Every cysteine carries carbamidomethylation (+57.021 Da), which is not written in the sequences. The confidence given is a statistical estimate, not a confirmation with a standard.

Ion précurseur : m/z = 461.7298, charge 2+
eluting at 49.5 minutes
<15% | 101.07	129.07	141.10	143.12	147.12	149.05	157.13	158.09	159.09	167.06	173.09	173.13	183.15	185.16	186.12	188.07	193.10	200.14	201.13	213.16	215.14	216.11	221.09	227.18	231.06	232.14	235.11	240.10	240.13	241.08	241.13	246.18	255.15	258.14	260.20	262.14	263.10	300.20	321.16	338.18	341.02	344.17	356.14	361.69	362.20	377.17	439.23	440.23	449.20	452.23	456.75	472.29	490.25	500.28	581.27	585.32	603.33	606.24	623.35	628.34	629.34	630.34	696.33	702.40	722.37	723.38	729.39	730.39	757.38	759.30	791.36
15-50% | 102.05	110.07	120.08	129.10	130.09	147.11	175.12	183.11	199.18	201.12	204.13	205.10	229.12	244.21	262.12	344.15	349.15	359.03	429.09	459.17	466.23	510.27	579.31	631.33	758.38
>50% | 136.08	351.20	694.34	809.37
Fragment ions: 147.11 y1+ +K, 204.13 y2+ +G, 351.20 y3+ +F, 466.23 y4+ +D, 579.31 y5+ +I, 694.34 y6+ +D, 809.37 y7+ +D, 229.12 b2+ +ID, 344.15 b3+ +D, 129.10 y1-H2O+, 130.09 y1-NH3+, 186.12 y2-H2O+, 449.20 y4-NH3+, 791.36 y7-H2O+, 201.12 a2+, 459.17 internal DDID, 120.08 immonium F
ID: IDDIDFGK, 99%
Mods: none
Chemical formula: C41H63N9O15
Share of listed intensity explained: 43%
Backbone bonds with an ion: 7 of 7
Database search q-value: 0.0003
Protein match: PIWI, putative (EHI_125650, C4LVV2)
Protein positions: 241-248
Protein's organism: Entamoeba histolytica
Order taken from the database: none

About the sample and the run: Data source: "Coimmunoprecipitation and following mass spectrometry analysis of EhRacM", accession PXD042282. Origin (species): Entamoeba histolytica HM-1:IMSS. Recorded for this sample: strain: HM-1:IMSS; material: trophozoites; genotype: HA-EhRacM overexpression; treatment: DSP crosslinking; medium: BIS medium; extract: anti-HA co-immunoprecipitation eluate. The protein sample was treated with trypsin for digestion. Tandem mass spectra were obtained on Orbitrap Fusion Lumos.